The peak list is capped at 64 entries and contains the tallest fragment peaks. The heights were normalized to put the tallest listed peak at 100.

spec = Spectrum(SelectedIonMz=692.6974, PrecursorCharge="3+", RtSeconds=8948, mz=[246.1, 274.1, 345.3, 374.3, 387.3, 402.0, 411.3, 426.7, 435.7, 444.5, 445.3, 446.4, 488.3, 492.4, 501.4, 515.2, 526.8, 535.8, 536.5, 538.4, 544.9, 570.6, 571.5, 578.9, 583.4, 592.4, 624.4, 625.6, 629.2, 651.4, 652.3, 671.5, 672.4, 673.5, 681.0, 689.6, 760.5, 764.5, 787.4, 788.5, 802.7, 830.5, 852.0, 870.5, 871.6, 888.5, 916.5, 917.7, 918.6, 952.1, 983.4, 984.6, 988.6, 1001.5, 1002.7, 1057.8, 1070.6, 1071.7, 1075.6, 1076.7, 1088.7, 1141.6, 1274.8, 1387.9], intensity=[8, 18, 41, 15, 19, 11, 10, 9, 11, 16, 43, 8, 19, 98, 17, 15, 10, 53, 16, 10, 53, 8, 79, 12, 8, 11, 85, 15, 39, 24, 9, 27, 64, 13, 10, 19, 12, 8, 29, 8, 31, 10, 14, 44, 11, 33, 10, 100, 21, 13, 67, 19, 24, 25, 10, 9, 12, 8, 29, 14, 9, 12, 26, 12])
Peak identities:
y2	246.1
y6++	345.3
y3	374.3
y7++	402.0
b4	411.3
y4	445.3
y4 iso1	446.4
b9-H2O++	492.4
b9++	501.4
b10-H2O++	535.8
y10++	538.4
b10++	544.9
b11-H2O++	571.5
y5	592.4
b6	624.4
b6 iso1	625.6
b12-H2O++	629.2
y6-H2O	671.5
y6-NH3	672.4
y6-NH3 iso1	673.5
y6	689.6
b7	787.4
b7 iso1	788.5
y7	802.7
b16++	852.0
b8-H2O	870.5
b8-H2O iso1	871.6
b8	888.5
y8	917.7
y8 iso1	918.6
y9	988.6
b9	1001.5
b9 iso1	1002.7
b10-H2O	1070.6
b10-H2O iso1	1071.7
y10	1075.6
y10 iso1	1076.7
b10	1088.7
b11-H2O	1141.6
b12	1274.8
b13	1387.9
Proposed peptide: [+26.0157]-LGDVNVYTISADLPFAQAR
Confidence: likely

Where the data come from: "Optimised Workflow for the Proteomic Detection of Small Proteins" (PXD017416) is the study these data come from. Sample from Bacillus subtilis subsp. subtilis str. 168. The sample: strain: 168 trp+; material: cells; extract: trypsin digest; method: LTQ Orbitrap Elite, CID. The enzyme used for digestion was trypsin. MS/MS fragmentation: CID. MS2 resolution: low (0.5 m/z tolerance).